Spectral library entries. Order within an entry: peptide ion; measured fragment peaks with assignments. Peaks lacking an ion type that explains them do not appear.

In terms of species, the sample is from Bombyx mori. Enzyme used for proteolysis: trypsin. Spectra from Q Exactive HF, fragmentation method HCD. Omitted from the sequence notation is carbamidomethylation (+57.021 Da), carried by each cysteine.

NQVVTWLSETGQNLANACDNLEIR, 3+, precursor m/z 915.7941
productMz:133.043 ab:8 annotation:immonium C(cam)
productMz:158.093 ab:7 annotation:y1-NH3
productMz:159.092 ab:16 annotation:immonium W
productMz:171.150 ab:7 annotation:int VV-CO
productMz:175.119 ab:45 annotation:y1
productMz:186.087 ab:13 annotation:int GQ
productMz:199.145 ab:10 annotation:int VV
productMz:200.140 ab:8 annotation:int QV-CO
productMz:201.124 ab:8 annotation:int VT
productMz:215.115 ab:8 annotation:a2
productMz:217.083 ab:6 annotation:int SE
productMz:226.083 ab:26 annotation:b2-NH3
productMz:228.135 ab:10 annotation:int QV
productMz:243.110 ab:100 annotation:b2
productMz:288.136 ab:9 annotation:int TW
productMz:288.204 ab:26 annotation:y2
productMz:325.152 ab:8 annotation:b3-NH3
productMz:342.178 ab:69 annotation:b3
productMz:417.247 ab:19 annotation:y3
productMz:441.247 ab:29 annotation:b4
productMz:524.285 ab:8 annotation:b5-H2O
productMz:530.331 ab:8 annotation:y4
productMz:542.296 ab:13 annotation:b5
productMz:644.375 ab:23 annotation:y5
productMz:710.369 ab:15 annotation:b6-H2O
productMz:728.376 ab:9 annotation:b6
productMz:759.402 ab:22 annotation:y6
productMz:824.439 ab:7 annotation:b7-NH3
productMz:841.461 ab:22 annotation:b7
productMz:910.108 ab:8 annotation:prec-NH3 3+
productMz:919.433 ab:54 annotation:y7
productMz:952.946 ab:11 annotation:y17 2+
productMz:990.470 ab:46 annotation:y8
productMz:1009.488 ab:8 annotation:y18 2+
productMz:1087.487 ab:13 annotation:y9-NH3
productMz:1102.533 ab:7 annotation:y19 2+
productMz:1104.514 ab:89 annotation:y9
productMz:1153.053 ab:9 annotation:y20 2+
productMz:1158.526 ab:13 annotation:y10-NH3
productMz:1175.551 ab:88 annotation:y10
productMz:1288.638 ab:19 annotation:y11
productMz:1402.679 ab:18 annotation:y12
productMz:1587.760 ab:7 annotation:y14
How sure: 99%

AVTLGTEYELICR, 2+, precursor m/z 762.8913
productMz:136.076 ab:24 annotation:immonium Y
productMz:143.118 ab:44 annotation:a2
productMz:171.113 ab:28 annotation:b2
productMz:175.119 ab:27 annotation:y1
productMz:244.166 ab:8 annotation:a3
productMz:254.150 ab:54 annotation:b3-H2O
productMz:272.161 ab:36 annotation:b3
productMz:335.150 ab:12 annotation:y2
productMz:367.235 ab:9 annotation:b4-H2O
productMz:424.256 ab:21 annotation:b5-H2O
productMz:448.233 ab:12 annotation:y3
productMz:561.319 ab:15 annotation:y4
productMz:677.838 ab:17 annotation:y11 2+
productMz:690.360 ab:14 annotation:y5
productMz:753.883 ab:24 annotation:prec-H2O 2+
productMz:853.424 ab:33 annotation:y6
productMz:982.466 ab:22 annotation:y7
productMz:1083.513 ab:28 annotation:y8
productMz:1122.526 ab:16 annotation:y9-H2O
productMz:1140.537 ab:100 annotation:y9
productMz:1253.617 ab:23 annotation:y10
productMz:1354.669 ab:21 annotation:y11
How sure: 99%

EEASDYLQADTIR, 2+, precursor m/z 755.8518
productMz:131.082 ab:9 annotation:int AS-CO
productMz:136.076 ab:43 annotation:immonium Y
productMz:141.066 ab:6 annotation:int AS-H2O
productMz:159.077 ab:8 annotation:int AS
productMz:175.119 ab:41 annotation:y1
productMz:231.098 ab:34 annotation:a2
productMz:241.083 ab:28 annotation:b2-H2O
productMz:256.094 ab:10 annotation:int ASD-H2O
productMz:259.093 ab:39 annotation:b2
productMz:274.104 ab:10 annotation:int ASD
productMz:288.204 ab:8 annotation:y2
productMz:312.120 ab:34 annotation:b3-H2O
productMz:330.130 ab:10 annotation:b3
productMz:366.130 ab:6 annotation:int SDY
productMz:389.252 ab:28 annotation:y3
productMz:399.152 ab:9 annotation:b4-H2O
productMz:504.280 ab:24 annotation:y4
productMz:514.179 ab:25 annotation:b5-H2O
productMz:575.316 ab:60 annotation:y5
productMz:626.814 ab:6 annotation:y11 2+
productMz:677.243 ab:19 annotation:b6-H2O
productMz:685.365 ab:7 annotation:y6-H2O
productMz:686.351 ab:11 annotation:y6-NH3
productMz:695.253 ab:8 annotation:b6
productMz:703.375 ab:100 annotation:y6
productMz:790.325 ab:11 annotation:b7-H2O
productMz:808.337 ab:6 annotation:b7
productMz:816.459 ab:90 annotation:y7
productMz:979.523 ab:61 annotation:y8
productMz:1094.551 ab:52 annotation:y9
productMz:1181.583 ab:61 annotation:y10
productMz:1252.620 ab:53 annotation:y11
How sure: 99%